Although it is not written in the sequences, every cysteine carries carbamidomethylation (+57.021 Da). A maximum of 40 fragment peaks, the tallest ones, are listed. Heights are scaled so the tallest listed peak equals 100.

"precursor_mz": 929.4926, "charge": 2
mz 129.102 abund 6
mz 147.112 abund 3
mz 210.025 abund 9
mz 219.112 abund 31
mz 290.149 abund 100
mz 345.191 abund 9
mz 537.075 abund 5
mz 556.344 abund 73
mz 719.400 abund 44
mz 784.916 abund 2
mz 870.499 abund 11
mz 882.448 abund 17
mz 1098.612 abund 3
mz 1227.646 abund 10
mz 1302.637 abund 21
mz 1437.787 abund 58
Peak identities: 147.112: y1, 556.344: y5, 870.499: y8, 1098.612: y10, 1227.646: y11, 1437.787: y13, 719.400: y13++, 784.916: y14++, 219.112: b2, 290.149: b3, 1302.637: b12, 129.102: y1-H2O
Match: FAAMPIEEVAKDPQALK [85%]; FAAMPLEEVAKDPQALK [15%]
PTMs: none
Calculated monoisotopic mass: 1856.9706 Da
Mass error: +0.0 ppm
Explained intensity: 90%
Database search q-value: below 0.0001
Taxon: Pseudomonas putida

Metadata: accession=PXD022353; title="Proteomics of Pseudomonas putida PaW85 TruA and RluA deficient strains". This one is from Pseudomonas putida KT2440. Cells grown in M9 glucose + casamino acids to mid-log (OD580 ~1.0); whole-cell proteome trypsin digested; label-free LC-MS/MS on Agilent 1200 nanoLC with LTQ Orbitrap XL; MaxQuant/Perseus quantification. Sample details: strain: PaW85 (KT2440 isogenic); material: whole cells; genotype: wild type; medium: M9 glucose + casamino acids; time: mid-log phase. The protease here was trypsin. The mass spectrometer was LTQ Orbitrap XL.